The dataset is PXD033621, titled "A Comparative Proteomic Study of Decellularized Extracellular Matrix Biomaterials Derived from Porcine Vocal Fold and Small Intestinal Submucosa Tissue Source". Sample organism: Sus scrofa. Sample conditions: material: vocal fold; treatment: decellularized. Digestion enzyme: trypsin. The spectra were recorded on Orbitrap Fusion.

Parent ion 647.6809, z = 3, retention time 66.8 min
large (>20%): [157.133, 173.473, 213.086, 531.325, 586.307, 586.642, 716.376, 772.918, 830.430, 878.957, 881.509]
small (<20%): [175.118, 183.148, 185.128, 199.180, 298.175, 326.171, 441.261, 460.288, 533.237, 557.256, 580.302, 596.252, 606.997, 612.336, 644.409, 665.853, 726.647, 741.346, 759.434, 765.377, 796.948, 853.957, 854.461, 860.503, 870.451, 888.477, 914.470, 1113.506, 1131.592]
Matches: {"IAPDLTAQDKEDIASVVR": "99%"}
Modified residues: none
Formula: C83H141N23O30
Theoretical neutral mass: 1940.0215 Da
Backbone bonds with an ion: 13 of 17
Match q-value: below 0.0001
Order taken from the database: A7-Q8, D9-K10, S15-V17
Assignments: 157.133: a_2; 175.118: y_1; 185.128: b_2; 213.086: int(PD); 326.171: int(PDL); 460.288: y_4; 531.325: y_5; 586.307: y_16^3; 586.642: y_16^3 M+1; 644.409: y_6; 665.853: y_12^2; 716.376: y_13^2; 759.434: y_7; 772.918: y_14^2; 830.430: y_15^2; 878.957: y_16^2; 888.477: y_8; 914.470: y_17^2; 1131.592: y_10